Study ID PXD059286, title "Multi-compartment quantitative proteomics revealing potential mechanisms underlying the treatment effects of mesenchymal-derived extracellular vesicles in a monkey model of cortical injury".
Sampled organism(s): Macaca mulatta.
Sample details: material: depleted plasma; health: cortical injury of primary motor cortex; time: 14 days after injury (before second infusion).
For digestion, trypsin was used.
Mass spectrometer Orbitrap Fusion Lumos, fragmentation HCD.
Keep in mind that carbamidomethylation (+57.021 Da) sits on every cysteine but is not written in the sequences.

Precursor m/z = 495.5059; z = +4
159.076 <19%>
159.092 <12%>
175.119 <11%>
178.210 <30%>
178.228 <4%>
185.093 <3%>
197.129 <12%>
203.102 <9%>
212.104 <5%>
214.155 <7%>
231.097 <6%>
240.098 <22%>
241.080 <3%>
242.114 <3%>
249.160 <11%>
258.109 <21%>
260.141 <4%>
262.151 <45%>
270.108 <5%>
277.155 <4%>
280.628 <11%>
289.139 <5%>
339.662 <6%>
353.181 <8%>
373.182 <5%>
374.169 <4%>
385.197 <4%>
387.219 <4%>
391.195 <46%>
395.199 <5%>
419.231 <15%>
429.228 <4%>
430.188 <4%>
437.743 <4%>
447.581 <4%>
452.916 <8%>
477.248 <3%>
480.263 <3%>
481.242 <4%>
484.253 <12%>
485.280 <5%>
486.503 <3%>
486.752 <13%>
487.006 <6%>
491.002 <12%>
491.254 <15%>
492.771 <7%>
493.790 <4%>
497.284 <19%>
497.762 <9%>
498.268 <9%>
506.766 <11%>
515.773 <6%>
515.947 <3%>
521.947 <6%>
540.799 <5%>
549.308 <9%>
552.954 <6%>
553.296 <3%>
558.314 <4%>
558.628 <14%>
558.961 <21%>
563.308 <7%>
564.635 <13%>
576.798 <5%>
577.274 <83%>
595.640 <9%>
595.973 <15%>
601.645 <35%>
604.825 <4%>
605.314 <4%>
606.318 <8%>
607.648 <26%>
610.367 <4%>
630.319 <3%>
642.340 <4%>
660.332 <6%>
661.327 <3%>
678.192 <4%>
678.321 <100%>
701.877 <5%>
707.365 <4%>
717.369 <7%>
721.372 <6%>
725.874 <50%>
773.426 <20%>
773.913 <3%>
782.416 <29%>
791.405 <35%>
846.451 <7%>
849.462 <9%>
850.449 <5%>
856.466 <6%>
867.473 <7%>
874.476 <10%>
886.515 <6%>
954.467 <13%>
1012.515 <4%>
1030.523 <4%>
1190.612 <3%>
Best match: GTEQLPRDKYLTWESR (prob. 0.99)
Calculated monoisotopic mass: 1977.9908 Da | Explained intensity: 61% | Backbone bonds with an ion: 12 of 15 | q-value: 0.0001 | Observed mass: 1977.994 Da | Residues whose order the peaks leave open: G1-T2, P6-R7, D8-K9
What each peak is: 175.119: y1, 262.151: y2, 391.195: y3, 577.274: y4, 289.139: y4(2+), 678.321: y5, 339.662: y5(2+), 791.405: y6, 954.467: y7, 725.874: y11(2+), 484.253: y11(3+), 521.947: y12(3+), 846.451: y13(2+), 564.635: y13(3+), 607.648: y14(3+), 159.076: b2, 782.416: b7, 701.877: b12(2+), 373.182: y3-18, 374.169: y3-17, 280.628: y4-17(2+), 717.369: y11-17(2+), 270.108: b3-18, 642.340: b11-18(2+), 491.002: precursor-18(4+), 491.254: precursor-17(4+), 203.102: int. TE-28, 231.097: int. TE, 240.098: int. EQ-18, 249.160: int. YL-28, 258.109: int. EQ, 277.155: int. YL, 497.284: int. PRDK, 773.426: int. PRDKYL, 159.092: imm W